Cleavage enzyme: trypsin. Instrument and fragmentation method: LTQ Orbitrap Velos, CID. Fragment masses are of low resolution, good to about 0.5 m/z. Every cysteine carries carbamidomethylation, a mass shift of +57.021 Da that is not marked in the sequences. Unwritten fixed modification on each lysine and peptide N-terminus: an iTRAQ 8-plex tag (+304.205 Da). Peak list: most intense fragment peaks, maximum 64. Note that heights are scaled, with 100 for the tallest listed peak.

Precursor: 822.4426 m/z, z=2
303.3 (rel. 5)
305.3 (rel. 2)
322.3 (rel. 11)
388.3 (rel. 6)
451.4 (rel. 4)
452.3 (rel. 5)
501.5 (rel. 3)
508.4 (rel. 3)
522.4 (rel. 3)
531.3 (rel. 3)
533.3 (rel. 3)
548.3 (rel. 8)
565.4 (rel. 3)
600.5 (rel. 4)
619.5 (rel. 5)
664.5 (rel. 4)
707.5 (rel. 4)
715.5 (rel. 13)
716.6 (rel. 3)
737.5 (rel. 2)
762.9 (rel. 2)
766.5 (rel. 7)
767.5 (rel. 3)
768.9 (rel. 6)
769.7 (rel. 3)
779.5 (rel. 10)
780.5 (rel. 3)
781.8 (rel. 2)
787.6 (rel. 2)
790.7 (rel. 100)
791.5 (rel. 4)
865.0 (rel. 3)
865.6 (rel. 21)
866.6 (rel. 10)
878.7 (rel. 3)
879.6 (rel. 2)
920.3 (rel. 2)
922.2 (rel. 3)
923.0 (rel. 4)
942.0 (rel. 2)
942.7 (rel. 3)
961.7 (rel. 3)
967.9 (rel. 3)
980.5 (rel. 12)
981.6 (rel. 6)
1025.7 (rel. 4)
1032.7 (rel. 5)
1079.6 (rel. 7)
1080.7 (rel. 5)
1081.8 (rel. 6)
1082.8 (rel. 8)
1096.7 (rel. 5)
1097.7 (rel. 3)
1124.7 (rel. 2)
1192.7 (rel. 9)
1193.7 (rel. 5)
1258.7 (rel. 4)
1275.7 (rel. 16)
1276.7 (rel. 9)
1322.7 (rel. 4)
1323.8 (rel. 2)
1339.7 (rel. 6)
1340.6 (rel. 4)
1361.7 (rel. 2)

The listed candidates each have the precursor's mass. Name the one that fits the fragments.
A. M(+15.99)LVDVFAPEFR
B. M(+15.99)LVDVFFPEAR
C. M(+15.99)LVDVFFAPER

A fits best.

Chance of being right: 0.99
Peaks accounted for: [(322.3, "y2"), (451.4, "y3"), (452.3, "b1"), (548.3, "y4"), (565.4, "b2"), (619.5, "y5"), (664.5, "b3"), (766.5, "y6"), (767.5, "y6 13C"), (779.5, "b4"), (780.5, "b4 13C"), (865.6, "y7"), (866.6, "y7 13C"), (878.7, "b5"), (879.6, "b5 13C"), (980.5, "y8"), (981.6, "y8 13C"), (1025.7, "b6"), (1079.6, "y9"), (1080.7, "y9 13C"), (1096.7, "b7"), (1097.7, "b7 13C"), (1192.7, "y10"), (1193.7, "b8"), (1322.7, "b9"), (1323.8, "b9 13C")]